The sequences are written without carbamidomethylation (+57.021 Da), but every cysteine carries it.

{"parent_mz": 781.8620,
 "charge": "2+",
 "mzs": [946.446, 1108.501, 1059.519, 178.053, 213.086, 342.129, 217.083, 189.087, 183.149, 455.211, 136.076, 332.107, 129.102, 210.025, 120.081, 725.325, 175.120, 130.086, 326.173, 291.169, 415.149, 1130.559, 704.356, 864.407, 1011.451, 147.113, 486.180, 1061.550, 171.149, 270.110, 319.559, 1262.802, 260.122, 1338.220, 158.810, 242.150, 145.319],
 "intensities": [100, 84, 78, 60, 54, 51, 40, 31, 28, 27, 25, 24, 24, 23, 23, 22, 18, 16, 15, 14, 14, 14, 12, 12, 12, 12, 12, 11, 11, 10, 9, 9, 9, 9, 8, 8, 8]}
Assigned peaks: y1 +K 147.113, y3 +GS 291.169, y7 704.356, y9 +FC 1011.451, y10 +P 1108.501, y13++ +PDE 725.325, b3 +LPD 326.173, b4 +E 455.211, y1-H2O 129.102, y1-NH3 130.086, a2 183.149, int. PDE 342.129, imm(F) 120.081
Possible sequences:
1) LPDEPFCGNLEGSK (prob. 0.99)
Modifications: only the fixed ones
Chemical formula: C67H103N17O24S
Theoretical neutral mass: 1561.7083 Da
Error: +0.8 ppm
Observed mass: 1561.709 Da
Residues whose order the peaks leave open: P2-D3, F6-C7, G8-E11, G12-S13

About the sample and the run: Digest: trypsin. Data acquired on Orbitrap Fusion. Fragment peaks have been charge-reduced to 1+ wherever their charge could be determined.